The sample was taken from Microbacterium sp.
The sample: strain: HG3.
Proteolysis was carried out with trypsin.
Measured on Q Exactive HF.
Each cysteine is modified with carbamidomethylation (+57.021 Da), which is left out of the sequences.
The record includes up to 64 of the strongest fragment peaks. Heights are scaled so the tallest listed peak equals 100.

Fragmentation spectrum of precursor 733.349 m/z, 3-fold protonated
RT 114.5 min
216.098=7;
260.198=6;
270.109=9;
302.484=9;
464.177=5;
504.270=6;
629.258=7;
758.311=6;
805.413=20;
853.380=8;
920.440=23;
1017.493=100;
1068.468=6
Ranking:
1) LSGFGDFESQLPDGLMDELK (prob. 90%)
Elemental formula: C97H148N22O34S | Monoisotopic mass: 2197.0249 Da | Share of listed intensity explained: 91% | Bonds covered: 7 of 19 | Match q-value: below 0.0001 | Measured neutral mass: 2197.025 Da | Residues the ladder does not order: L1-E8, S9-Q10, G14-M16, D17-E18, L19-K20
Assigned peaks: 1017.493 y9, 920.440 y8, 805.413 y7, 270.109 PDG internal, 853.380 b8, 629.258 PDGLMD internal, 216.098 SQ internal, 504.270 y4, 1068.468 b10, 260.198 y2